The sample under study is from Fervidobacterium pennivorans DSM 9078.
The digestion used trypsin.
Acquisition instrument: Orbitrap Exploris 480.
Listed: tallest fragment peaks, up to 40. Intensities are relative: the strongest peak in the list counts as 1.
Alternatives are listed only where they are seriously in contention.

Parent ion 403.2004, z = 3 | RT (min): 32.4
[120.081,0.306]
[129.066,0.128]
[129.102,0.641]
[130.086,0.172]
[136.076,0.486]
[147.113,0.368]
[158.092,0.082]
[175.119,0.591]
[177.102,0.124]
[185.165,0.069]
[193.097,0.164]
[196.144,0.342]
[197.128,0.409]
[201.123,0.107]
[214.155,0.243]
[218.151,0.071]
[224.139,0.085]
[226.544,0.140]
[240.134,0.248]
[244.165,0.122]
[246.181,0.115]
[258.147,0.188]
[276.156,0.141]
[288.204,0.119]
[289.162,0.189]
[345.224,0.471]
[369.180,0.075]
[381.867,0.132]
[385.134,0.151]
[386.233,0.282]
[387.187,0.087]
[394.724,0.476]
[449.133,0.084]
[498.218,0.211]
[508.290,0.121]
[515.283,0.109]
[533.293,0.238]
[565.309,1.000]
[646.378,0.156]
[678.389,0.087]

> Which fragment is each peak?
* 147.113 = y1
* 276.156 = y2
* 533.293 = y4
* 646.378 = y5
* 449.133 = b4
* 129.102 = y1-H2O
* 130.086 = y1-NH3
* 258.147 = y2-H2O
* 515.283 = y4-H2O
* 385.134 = b4-CH4SO
* 498.218 = b5-CH4SO
* 381.867 = parent-CH4SO 3+

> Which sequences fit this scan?
M[Oxidation]GEDILEKEK
Conf.: secure, 99%
Competing matches: none
Another precursor seems to contribute: QIGYGIR/2 at m/z 403.73, with y1 175.119, y2 288.204, y3 345.224, y4 508.290, y5 565.309, y6 678.389